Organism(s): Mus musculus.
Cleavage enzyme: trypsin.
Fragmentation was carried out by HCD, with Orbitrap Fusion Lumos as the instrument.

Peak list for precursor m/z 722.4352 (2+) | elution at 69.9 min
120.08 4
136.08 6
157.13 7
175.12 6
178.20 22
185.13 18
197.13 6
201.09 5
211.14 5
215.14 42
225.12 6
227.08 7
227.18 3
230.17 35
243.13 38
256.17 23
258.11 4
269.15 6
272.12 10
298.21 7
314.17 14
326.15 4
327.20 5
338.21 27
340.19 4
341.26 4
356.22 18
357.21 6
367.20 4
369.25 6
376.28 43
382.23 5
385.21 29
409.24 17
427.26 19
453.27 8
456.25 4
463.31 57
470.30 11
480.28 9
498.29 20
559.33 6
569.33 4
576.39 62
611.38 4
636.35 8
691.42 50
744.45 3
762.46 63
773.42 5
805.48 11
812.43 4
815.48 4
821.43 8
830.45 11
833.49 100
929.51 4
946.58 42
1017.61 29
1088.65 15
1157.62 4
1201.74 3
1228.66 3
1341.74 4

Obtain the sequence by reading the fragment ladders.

The precursor is at m/z 722.4352, its charge is 2+, and its neutral mass is 1442.856 Da.

We read the y series from the C-terminus, starting from water plus a proton (19.018):
y1 376.28: +357.26 = K(+229.16)
y2 463.31: +87.03 = S
y3 576.39: +113.08 = L/I
y4 691.42: +115.03 = D
y5 762.46: +71.04 = A
y6 833.49: +71.03 = A
y7 946.58: +113.09 = L/I
y8 1017.61: +71.03 = A
y9 1088.65: +71.04 = A
y10 1201.74: +113.09 = L/I
Last y ion to MH+: 242.12 = perhaps E + L/I (order unknown)

b series | from N-terminus | start H+ (1.007):
b2 243.13: +242.12 = perhaps E + L/I (order unknown)
b3 356.22: +113.09 = L/I
b4 427.26: +71.04 = A
b5 498.29: +71.03 = A
b6 611.38: +113.09 = L/I

Combined: {242.12}LAALAADLSK[+229.1629]. These steps give only the mass of each gap. Read L as L or I.

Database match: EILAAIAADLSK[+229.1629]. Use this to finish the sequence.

242.12 = EI (calculated 242.127)
The peptide's calculated mass is 1442.855 Da.

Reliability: confident, 99%
Assigned peaks:
y1	376.28
y2	463.31
y3	576.39
y4	691.42
y5	762.46
y6	833.49
y7	946.58
y8	1017.61
y9	1088.65
y10	1201.74
b2	243.13
b3	356.22
b4	427.26
b5	498.29
b6	611.38
y5-H2O	744.45
y6-H2O	815.48
b2-H2O	225.12
b3-H2O	338.21
b4-H2O	409.24
b5-H2O	480.28
a2	215.14
a5	470.30
int(LA-CO)	157.13
int(LA)	185.13
int(IL)	227.18
int(LAA)	256.17
int(AAD)	258.11
int(ILA)	298.21
int(AAIA)	327.20
int(ILAA)	369.25
whole tag	230.17